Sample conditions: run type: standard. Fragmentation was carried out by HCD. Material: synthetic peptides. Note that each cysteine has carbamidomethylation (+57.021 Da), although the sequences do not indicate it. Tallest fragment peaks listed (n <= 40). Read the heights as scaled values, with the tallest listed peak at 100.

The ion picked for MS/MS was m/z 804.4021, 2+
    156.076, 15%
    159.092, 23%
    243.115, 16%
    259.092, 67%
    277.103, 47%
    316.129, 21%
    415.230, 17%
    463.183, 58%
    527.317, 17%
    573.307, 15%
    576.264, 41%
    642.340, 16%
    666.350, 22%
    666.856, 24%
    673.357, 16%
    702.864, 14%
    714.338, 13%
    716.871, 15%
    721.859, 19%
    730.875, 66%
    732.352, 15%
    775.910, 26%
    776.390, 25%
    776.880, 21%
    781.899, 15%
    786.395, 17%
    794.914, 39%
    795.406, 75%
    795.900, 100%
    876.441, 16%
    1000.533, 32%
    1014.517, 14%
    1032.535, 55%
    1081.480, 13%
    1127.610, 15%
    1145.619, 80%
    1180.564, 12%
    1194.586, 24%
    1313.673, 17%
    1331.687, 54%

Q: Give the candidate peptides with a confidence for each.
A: EKGLVDSFGVLWEE
Estimated probability: 0.99

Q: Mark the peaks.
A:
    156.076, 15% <unassigned>
    159.092, 23% <imm. W>
    243.115, 16% <unassigned>
    259.092, 67% <y2-H2O>
    277.103, 47% <y2>
    316.129, 21% <int(WE)>
    415.230, 17% <unassigned>
    463.183, 58% <y3>
    527.317, 17% <b5>
    573.307, 15% <b11²⁺>
    576.264, 41% <y4>
    642.340, 16% <b6>
    666.350, 22% <b12²⁺>
    666.856, 24% <b12²⁺ isotope>
    673.357, 16% <unassigned>
    702.864, 14% <unassigned>
    714.338, 13% <y6-H2O>
    716.871, 15% <unassigned>
    721.859, 19% <b13-H2O²⁺>
    730.875, 66% <b13²⁺>
    732.352, 15% <y6>
    775.910, 26% <unassigned>
    776.390, 25% <unassigned>
    776.880, 21% <unassigned>
    781.899, 15% <unassigned>
    786.395, 17% <unassigned>
    794.914, 39% <unassigned>
    795.406, 75% <parent-H2O²⁺>
    795.900, 100% <unassigned>
    876.441, 16% <b8>
    1000.533, 32% <unassigned>
    1014.517, 14% <b10-H2O>
    1032.535, 55% <b10>
    1081.480, 13% <y9>
    1127.610, 15% <b11-H2O>
    1145.619, 80% <b11>
    1180.564, 12% <y10>
    1194.586, 24% <unassigned>
    1313.673, 17% <b12-H2O>
    1331.687, 54% <b12>